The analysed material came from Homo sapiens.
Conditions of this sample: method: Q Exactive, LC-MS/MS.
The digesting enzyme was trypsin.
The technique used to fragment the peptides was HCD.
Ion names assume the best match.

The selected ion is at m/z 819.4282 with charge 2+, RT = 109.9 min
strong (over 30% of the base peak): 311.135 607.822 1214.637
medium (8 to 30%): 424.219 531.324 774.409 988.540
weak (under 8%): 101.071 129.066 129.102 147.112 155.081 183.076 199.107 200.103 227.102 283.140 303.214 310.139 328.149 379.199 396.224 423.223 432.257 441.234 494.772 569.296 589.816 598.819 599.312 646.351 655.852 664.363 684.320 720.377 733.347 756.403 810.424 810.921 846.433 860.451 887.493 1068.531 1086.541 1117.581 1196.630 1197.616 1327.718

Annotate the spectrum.
y1 147.112, y2 303.214, y3 432.257, y4 531.324, y5 646.351, y6 774.409, y7 887.493, y8 988.540, y8++ 494.772, y9 1117.581, y10 1214.637, y10++ 607.822, y11 1327.718, y11++ 664.363, b2 183.076, b3 311.135, b4 424.219, y1-H2O 129.102, y6-H2O 756.403, y10-H2O 1196.630, y10-NH3 1197.616, y10-H2O++ 598.819, y10-NH3++ 599.312, y11-NH3++ 655.852, b7-H2O 733.347, b8-H2O 846.433, a2 155.081, a3 283.140, a4 396.224, p-H2O++ 810.424, p-NH3++ 810.921, internal PE-CO 199.107, internal AQ 200.103, internal PE 227.102, internal PET-H2O 310.139, internal PET 328.149, internal LPET 441.234, internal PETIQ 569.296, internal PETIQD 684.320, imm(Q) 101.071

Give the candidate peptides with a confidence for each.
[-17.0265]-QAQLPETIQDVERK (99%)